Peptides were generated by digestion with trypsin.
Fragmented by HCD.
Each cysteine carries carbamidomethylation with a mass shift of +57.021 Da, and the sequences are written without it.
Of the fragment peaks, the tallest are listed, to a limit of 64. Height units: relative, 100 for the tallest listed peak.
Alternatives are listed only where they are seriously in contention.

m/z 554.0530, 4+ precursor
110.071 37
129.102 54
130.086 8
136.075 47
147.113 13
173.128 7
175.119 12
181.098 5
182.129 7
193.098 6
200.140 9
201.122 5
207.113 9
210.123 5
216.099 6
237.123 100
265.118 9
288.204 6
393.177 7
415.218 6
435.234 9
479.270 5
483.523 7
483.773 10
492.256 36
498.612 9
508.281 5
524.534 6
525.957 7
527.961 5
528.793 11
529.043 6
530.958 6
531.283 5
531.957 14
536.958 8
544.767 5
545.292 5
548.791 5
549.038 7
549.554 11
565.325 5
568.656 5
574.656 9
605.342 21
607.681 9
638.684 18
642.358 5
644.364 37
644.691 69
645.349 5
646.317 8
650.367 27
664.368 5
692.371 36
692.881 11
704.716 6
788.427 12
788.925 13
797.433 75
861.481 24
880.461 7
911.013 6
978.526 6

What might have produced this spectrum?
TYQVKPIRNLNGHSIGPYR 0.99

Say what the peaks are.
immonium H at 110.071, immonium Y at 136.075, SI-28 internal at 173.128, y1 at 175.119, SI internal at 201.122, a2 at 237.123, b2 at 265.118, b3 at 393.177, y7^2 at 415.218, y3 at 435.234, y4 at 492.256, y18^4 at 528.793, y18^4 M+1 at 529.043, y14^3 at 531.957, b14^3 at 536.958, precursor-18^4 at 549.554, b15^3 at 574.656, y5 at 605.342, y16^3 at 607.681, y17^3 at 650.367, b11^2 at 664.368, y6 at 692.371, b12^2 at 692.881, y18^3 at 704.716, y14-18^2 at 788.427, y14-17^2 at 788.925, y14^2 at 797.433, b15^2 at 861.481, y16^2 at 911.013